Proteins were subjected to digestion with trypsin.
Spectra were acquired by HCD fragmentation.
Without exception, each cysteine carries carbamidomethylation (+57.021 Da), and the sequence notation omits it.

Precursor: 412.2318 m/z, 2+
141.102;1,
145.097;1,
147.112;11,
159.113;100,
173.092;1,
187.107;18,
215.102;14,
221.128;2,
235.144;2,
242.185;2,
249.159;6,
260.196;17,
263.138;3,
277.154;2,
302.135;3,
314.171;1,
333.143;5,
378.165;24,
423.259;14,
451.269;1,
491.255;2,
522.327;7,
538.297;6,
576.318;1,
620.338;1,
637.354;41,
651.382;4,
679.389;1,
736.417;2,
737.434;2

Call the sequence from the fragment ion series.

The neutral mass of the precursor (m/z 412.2318, 2+) is 822.449 Da.

y series (read from the C-terminus; start 19.018, water plus a proton):
y1 147.112: +128.094 = K
y2 260.196: +113.084 = L/I
y3 423.259: +163.063 = Y
y4 522.327: +99.068 = V
y5 637.354: +115.027 = D
y6 736.417: +99.063 = V
How far from the last y ion to MH+? 87.04 = S

In the b series, reading runs from the N-terminus and begins at a proton (1.007):
b2 187.107: +186.100 = a gap, perhaps S + V
b3 302.135: +115.028 = D

The spectrum is assigned to SVDVYLK, calculated mass 822.449 Da. The masses do not tell L from I, so that choice is not read from the ladders.

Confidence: firm, 99%
Fragment ions:
147.112: y1
159.113: a2
187.107: b2
215.102: int. VD
235.144: int. VY-CO
242.185: y2-H2O
249.159: int. YL-CO
260.196: y2
263.138: int. VY
277.154: int. YL
302.135: b3
314.171: int. VDV
378.165: int. DVY
423.259: y3
522.327: y4
637.354: y5
736.417: y6